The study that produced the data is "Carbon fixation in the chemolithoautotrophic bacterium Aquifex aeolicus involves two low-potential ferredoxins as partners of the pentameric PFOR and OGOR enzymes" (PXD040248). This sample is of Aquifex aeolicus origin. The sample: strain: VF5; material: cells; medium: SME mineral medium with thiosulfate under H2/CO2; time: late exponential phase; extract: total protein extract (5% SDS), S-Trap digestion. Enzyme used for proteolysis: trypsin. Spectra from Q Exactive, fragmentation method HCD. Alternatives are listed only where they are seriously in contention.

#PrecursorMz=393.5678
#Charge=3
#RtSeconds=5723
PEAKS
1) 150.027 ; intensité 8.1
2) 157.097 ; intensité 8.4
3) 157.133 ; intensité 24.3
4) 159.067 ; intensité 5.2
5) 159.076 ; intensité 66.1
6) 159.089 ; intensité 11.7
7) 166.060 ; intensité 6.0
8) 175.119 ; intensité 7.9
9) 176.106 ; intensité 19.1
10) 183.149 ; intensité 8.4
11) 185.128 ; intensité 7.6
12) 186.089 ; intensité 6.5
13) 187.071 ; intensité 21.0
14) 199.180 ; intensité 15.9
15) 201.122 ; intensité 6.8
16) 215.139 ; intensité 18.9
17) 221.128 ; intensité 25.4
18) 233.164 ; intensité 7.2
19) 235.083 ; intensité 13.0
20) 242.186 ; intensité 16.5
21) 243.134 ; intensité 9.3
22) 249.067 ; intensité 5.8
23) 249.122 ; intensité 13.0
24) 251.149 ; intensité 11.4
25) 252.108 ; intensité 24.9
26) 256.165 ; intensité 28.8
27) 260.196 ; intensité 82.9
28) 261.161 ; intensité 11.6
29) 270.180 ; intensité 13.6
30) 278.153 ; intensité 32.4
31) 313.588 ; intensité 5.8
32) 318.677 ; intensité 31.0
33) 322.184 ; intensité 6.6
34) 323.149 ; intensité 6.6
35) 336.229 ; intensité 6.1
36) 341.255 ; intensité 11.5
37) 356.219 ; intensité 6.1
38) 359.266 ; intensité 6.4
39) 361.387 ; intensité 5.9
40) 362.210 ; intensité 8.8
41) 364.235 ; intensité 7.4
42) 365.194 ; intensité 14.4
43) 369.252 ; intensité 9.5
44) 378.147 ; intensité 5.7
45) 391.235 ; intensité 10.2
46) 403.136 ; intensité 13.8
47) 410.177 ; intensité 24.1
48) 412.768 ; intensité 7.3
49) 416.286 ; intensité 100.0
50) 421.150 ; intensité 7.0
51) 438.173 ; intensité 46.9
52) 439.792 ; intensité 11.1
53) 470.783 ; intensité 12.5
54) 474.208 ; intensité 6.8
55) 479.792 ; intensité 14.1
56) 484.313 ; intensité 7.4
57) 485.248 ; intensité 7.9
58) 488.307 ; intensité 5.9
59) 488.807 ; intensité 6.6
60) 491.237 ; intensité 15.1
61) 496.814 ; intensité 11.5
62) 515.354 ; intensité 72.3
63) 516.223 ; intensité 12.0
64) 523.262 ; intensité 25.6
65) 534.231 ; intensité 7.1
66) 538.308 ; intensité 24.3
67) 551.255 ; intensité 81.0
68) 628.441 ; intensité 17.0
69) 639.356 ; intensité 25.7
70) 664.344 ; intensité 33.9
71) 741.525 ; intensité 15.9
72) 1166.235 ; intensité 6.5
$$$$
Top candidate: DANHLIVGVLK, 99%
Calculated mass: 1177.6819 Da
Protein match: Isoleucine--tRNA ligase (ileS, O66651)
Species: Aquifex aeolicus
Measured neutral mass: 1177.682 Da
Specificity: one end was not made by the enzyme
Residues the ladder does not order: D1-A2, L10-K11
Peak identities: 157.097 (int. VG); 159.076 (a2); 187.071 (b2); 242.186 (y2-18); 251.149 (int. HL); 252.108 (int. NH); 256.165 (int. VGV); 260.196 (y2); 270.180 (int. IVG); 323.149 (int. ANH); 341.255 (y3-18); 359.266 (y3); 364.235 (int. HLI); 365.194 (int. NHL); 369.252 (int. IVGV); 410.177 (a4); 416.286 (y4); 421.150 (b4-17); 438.173 (b4); 439.792 (y8^2); 488.307 (y9-17^2); 488.807 (y9-17^2+i); 496.814 (y9^2); 515.354 (y5); 523.262 (a5); 534.231 (b5-17); 551.255 (b5); 628.441 (y6); 664.344 (b6); 741.525 (y7)